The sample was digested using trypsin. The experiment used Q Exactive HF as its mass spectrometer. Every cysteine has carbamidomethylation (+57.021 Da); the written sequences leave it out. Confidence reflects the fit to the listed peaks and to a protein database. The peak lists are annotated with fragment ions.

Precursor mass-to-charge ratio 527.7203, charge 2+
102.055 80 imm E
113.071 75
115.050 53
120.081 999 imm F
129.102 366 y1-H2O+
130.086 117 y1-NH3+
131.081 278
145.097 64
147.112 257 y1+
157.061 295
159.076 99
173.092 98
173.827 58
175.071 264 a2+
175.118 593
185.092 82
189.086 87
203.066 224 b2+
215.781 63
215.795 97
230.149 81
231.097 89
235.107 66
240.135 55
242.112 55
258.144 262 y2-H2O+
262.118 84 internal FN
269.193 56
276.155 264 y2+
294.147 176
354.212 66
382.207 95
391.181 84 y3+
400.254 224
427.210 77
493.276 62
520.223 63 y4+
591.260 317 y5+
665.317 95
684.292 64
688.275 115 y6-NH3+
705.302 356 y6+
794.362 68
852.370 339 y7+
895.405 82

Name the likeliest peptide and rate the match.
SDFNAEDEK
How sure: high, 99%
Other possibilities: -

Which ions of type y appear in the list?
y1, y2, y3, y4, y5, y6 and y7.

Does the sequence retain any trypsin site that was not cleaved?
The peptide contains none.

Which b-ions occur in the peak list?
b2.

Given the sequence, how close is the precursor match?
Expected m/z 527.7198; deviation +0.9 ppm.